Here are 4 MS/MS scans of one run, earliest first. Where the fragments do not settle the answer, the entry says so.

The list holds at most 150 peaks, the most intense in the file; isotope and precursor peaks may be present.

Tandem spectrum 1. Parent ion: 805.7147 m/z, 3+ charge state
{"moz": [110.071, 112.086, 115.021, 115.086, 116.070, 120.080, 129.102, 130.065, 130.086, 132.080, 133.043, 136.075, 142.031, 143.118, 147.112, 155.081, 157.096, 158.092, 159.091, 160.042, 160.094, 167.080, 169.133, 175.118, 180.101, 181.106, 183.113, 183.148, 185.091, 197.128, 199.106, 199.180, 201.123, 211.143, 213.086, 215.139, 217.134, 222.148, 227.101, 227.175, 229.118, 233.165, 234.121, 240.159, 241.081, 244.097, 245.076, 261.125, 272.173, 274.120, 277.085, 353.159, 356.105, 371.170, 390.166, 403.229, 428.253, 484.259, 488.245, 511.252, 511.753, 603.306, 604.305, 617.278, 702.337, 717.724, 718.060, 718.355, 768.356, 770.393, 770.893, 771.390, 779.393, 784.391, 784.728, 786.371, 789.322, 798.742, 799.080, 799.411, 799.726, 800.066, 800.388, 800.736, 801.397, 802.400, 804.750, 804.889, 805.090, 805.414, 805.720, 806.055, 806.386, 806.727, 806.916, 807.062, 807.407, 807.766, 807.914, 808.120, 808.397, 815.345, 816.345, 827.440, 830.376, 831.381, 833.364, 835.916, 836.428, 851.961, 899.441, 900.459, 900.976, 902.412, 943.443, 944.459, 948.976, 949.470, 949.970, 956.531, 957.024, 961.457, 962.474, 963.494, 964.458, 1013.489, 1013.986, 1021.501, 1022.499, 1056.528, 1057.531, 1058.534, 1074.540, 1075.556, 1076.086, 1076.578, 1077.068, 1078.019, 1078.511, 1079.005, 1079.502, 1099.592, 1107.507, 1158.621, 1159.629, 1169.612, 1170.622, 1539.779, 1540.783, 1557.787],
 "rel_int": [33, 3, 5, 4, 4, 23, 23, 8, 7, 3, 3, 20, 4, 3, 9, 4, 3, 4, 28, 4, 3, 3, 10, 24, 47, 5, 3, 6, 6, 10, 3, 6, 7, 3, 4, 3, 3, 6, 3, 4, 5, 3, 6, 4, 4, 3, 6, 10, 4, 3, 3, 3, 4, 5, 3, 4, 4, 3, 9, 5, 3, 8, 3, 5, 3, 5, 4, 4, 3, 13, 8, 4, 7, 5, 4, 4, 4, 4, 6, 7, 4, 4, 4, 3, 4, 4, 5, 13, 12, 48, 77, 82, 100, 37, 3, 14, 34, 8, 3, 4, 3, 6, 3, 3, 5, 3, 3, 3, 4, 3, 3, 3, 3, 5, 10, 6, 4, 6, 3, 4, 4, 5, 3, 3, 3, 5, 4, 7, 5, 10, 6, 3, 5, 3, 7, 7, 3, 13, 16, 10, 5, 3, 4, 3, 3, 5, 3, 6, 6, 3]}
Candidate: no confident match

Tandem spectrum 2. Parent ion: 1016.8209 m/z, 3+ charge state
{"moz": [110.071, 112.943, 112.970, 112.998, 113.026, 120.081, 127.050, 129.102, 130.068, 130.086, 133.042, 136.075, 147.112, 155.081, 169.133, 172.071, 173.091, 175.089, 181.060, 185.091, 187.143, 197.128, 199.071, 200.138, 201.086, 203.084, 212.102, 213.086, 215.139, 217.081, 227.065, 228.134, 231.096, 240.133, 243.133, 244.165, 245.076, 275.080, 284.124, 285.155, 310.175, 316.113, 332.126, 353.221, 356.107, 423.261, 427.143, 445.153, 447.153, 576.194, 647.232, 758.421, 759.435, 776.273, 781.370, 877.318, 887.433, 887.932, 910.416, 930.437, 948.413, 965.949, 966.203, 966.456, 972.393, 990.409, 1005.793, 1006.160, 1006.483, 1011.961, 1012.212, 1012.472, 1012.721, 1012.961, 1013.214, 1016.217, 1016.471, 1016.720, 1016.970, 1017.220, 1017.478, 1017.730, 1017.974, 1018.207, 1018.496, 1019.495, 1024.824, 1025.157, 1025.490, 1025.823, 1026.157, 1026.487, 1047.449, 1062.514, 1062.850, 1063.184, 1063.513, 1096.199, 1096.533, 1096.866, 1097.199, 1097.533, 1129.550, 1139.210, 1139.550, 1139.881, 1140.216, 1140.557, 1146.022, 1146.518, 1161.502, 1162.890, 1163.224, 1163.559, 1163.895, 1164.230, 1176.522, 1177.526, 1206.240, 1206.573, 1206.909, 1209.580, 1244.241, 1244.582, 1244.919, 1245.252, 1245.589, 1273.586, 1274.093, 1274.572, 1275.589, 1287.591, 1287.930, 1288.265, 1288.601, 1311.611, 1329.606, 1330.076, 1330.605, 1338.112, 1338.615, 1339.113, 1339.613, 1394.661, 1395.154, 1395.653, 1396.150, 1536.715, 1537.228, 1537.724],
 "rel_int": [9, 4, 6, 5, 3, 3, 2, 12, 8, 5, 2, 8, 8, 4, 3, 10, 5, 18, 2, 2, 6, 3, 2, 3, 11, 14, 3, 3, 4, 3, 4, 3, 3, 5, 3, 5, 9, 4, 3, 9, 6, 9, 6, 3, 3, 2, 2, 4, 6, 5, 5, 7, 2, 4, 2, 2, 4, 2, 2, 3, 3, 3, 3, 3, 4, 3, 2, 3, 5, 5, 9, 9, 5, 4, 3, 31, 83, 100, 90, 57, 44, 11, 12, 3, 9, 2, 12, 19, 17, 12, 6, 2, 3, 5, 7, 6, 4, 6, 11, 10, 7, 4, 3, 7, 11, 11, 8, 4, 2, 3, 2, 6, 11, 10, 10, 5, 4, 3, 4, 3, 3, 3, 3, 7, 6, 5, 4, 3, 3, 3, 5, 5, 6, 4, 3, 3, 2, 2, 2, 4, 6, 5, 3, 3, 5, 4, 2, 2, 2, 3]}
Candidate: (cam)-KAMGISIPSPVMENNFVDLTEDTEEPK
P(correct): 20%
Next best: K(cam)AMGISIPSPVMENNFVDLTEDTEEPK (prob. 15%); KAM(cam)GISIPSPVMENNFVDLTEDTEEPK (prob. 5%)
The peaks do not settle the modification site.
Peak identities under the best match: 120.081 -> b2-H2O++, 129.102 -> y1-H2O, 130.086 -> y1-NH3, 147.112 -> y1, 240.133 -> b2-NH3, 244.165 -> y2, 758.421 -> b7, 887.433 -> b16++, 887.932 -> b16++ 13C, 948.413 -> y8, 1146.022 -> y20++, 1146.518 -> y20++ 13C, 1176.522 -> y10, 1177.526 -> y10 13C, 1275.589 -> y11

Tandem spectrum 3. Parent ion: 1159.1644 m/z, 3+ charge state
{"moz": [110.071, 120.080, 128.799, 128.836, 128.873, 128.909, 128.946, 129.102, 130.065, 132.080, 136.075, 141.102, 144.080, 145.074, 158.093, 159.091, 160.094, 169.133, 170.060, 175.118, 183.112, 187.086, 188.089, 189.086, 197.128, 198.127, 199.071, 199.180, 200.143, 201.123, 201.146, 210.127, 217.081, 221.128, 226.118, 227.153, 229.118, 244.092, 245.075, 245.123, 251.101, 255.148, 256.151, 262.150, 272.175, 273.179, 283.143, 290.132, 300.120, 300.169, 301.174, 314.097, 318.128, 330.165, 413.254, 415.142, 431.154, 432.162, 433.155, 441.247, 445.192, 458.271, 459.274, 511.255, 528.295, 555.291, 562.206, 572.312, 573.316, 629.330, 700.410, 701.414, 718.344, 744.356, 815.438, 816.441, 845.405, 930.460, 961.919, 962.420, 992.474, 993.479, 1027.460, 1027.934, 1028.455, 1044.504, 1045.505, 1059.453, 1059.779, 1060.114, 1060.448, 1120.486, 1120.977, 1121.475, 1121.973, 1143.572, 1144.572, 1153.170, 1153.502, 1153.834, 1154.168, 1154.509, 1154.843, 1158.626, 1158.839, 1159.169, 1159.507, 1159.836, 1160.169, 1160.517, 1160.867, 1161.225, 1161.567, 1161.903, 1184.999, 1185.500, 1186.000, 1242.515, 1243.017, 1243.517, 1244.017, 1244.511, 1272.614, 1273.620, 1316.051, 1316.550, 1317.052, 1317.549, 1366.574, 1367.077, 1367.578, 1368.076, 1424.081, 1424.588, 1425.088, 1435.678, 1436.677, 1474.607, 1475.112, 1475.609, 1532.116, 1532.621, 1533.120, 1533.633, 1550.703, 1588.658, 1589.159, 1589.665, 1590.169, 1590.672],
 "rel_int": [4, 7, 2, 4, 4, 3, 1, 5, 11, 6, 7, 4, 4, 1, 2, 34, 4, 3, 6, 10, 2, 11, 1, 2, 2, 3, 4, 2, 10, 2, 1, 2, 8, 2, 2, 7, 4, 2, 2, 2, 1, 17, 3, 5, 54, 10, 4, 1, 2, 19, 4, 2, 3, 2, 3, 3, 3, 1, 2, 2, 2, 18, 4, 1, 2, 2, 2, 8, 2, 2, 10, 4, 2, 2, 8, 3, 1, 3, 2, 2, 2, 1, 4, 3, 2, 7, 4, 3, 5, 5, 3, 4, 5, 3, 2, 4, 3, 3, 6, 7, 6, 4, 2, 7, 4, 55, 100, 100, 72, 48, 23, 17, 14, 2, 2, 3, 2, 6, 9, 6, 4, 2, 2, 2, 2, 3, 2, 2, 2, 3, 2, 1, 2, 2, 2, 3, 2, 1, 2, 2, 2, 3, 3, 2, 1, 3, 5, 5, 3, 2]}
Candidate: WILDTDTFN(deam)EWMNEEDYEVNDDKNPVSR
P(correct): 98%
Mods: deamidation on N9
Monoisotopic mass: 3474.4834 Da
Precursor error: -3.5 ppm
Bond coverage: 22 of 27
Peak identities: 120.080 -> F immonium, 136.075 -> Y immonium, 158.093 -> y1-NH3, 159.091 -> W immonium, 160.094 -> W immonium 13C, 169.133 -> PV-CO internal, 175.118 -> y1, 189.086 -> DT-CO internal, 197.128 -> PV internal, 199.071 -> DT-H2O internal, 201.123 -> LD-CO internal, 217.081 -> DT internal, 221.128 -> y4-NH3++, 229.118 -> LD internal, 244.092 -> NE internal, 245.075 -> N(deam)E internal, 245.123 -> y2-NH3, 262.150 -> y2, 272.175 -> a2, 273.179 -> a2 13C, 290.132 -> WM-CO internal, 300.169 -> b2, 301.174 -> b2 13C, 318.128 -> WM internal, 330.165 -> LDT internal, 413.254 -> b3, 431.154 -> N(deam)EW internal, 433.155 -> DTDT internal, 441.247 -> y4-NH3, 445.192 -> LDTD internal, 458.271 -> y4, 459.274 -> y4 13C, 555.291 -> y5-NH3, 572.312 -> y5, 573.316 -> y5 13C, 629.330 -> b5, 700.410 -> y6, 701.414 -> y6 13C, 718.344 -> y12++, 744.356 -> b6, 815.438 -> y7, 816.441 -> y7 13C, 845.405 -> b7, 930.460 -> y8, 961.919 -> y16++, 962.420 -> y16++ 13C, 992.474 -> b8, 993.479 -> b8 13C, 1044.504 -> y9, 1045.505 -> y9 13C, 1120.486 -> y18++, 1143.572 -> y10, 1144.572 -> y10 13C, 1153.170 -> prec-H2O+++, 1153.502 -> prec-H2O+++ 13C, 1153.834 -> prec-H2O+++ 13C2, 1154.168 -> prec-H2O+++ 13C3, 1159.169 -> prec+++, 1159.507 -> prec+++ 13C, 1159.836 -> prec+++ 13C2, 1160.169 -> prec+++ 13C3, 1184.999 -> y19++, 1185.500 -> y19++ 13C, 1186.000 -> y19++ 13C2, 1242.515 -> y20++, 1243.017 -> y20++ 13C, 1243.517 -> y20++ 13C2, 1244.017 -> y20++ 13C3, 1272.614 -> y11, 1273.620 -> y11 13C, 1316.051 -> y21++, 1316.550 -> y21++ 13C, 1317.052 -> y21++ 13C2, 1317.549 -> y21++ 13C3, 1366.574 -> y22++, 1367.077 -> y22++ 13C, 1367.578 -> y22++ 13C2, 1368.076 -> y22++ 13C3, 1424.081 -> y23++, 1424.588 -> y23++ 13C, 1425.088 -> y23++ 13C2, 1435.678 -> y12, 1436.677 -> y12 13C, 1474.607 -> y24++, 1475.112 -> y24++ 13C, 1475.609 -> y24++ 13C2, 1532.116 -> y25++, 1532.621 -> y25++ 13C, 1533.120 -> y25++ 13C2, 1533.633 -> y25++ 13C3, 1550.703 -> y13, 1588.658 -> y26++, 1589.159 -> y26++ 13C, 1589.665 -> y26++ 13C2, 1590.169 -> y26++ 13C3

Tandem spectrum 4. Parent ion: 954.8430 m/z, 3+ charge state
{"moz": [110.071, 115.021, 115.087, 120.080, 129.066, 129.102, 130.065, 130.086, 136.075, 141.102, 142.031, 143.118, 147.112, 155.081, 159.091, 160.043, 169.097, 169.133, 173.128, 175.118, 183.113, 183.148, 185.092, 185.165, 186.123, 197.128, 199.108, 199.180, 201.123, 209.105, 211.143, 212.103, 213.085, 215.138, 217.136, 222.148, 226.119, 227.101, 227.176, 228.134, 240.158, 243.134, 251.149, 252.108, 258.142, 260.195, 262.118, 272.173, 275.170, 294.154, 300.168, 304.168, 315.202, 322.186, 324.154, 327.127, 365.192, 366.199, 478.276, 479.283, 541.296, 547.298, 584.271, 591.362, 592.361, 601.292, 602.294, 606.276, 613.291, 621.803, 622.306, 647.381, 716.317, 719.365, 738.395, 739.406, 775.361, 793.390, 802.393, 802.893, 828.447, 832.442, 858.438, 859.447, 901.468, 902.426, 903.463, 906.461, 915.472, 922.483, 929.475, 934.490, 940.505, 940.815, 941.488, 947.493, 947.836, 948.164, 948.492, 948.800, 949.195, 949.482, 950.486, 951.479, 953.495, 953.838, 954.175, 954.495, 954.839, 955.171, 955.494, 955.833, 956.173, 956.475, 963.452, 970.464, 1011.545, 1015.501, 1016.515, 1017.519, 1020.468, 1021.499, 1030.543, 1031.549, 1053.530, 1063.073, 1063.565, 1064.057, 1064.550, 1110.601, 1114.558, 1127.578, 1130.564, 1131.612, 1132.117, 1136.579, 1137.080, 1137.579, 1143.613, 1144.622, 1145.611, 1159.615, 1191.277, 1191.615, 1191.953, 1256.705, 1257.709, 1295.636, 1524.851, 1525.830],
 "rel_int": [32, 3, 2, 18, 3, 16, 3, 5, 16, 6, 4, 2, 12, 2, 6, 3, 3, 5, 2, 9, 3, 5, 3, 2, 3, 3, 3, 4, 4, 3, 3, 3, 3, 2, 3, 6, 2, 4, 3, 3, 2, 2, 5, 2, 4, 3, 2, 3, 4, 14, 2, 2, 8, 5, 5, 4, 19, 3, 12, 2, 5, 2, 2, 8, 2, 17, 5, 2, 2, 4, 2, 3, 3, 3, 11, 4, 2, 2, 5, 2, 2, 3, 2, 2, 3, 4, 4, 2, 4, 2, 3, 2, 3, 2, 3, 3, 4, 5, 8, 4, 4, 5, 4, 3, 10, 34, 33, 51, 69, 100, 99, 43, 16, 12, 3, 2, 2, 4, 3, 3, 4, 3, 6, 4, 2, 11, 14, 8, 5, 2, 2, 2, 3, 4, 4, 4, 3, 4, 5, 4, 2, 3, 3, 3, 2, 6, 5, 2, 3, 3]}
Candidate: (carb)-LHALLM(ox)PPEPIIINHVISVDPNDQK
P(correct): 40%
Peak identities: 110.071 -> H immonium, 129.102 -> a1, 130.086 -> y1-NH3, 147.112 -> y1, 258.142 -> y2-NH3, 275.170 -> y2, 294.154 -> b2, 322.186 -> HAL internal, 324.154 -> PPE internal, 327.127 -> DPN internal, 365.192 -> b3, 366.199 -> b3 13C, 478.276 -> b4, 479.283 -> b4 13C, 584.271 -> y5-NH3, 591.362 -> b5, 592.361 -> b5 13C, 601.292 -> y5, 602.294 -> y5 13C, 716.317 -> y6, 738.395 -> b6, 902.426 -> y8, 954.839 -> prec+++, 955.171 -> prec+++ 13C, 1015.501 -> y9, 1063.073 -> y19++, 1114.558 -> y10, 1127.578 -> y20-H2O++, 1131.612 -> b20++, 1132.117 -> b20++ 13C, 1136.579 -> y20++, 1137.080 -> y20++ 13C, 1137.579 -> y20++ 13C2

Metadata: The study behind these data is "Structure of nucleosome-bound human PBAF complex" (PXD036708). Source species: Homo sapiens. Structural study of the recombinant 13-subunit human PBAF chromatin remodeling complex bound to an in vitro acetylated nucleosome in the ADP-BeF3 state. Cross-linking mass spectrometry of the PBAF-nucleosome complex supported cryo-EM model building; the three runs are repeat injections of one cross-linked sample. Recorded for this sample: strain: Expi293F; material: purified recombinant PBAF complex bound to acetylated nucleosome; treatment: DSS cross-linking with ADP-BeF3. Enzymatic digestion was performed using trypsin. Instrument used: Q Exactive. Fragmentation used: HCD.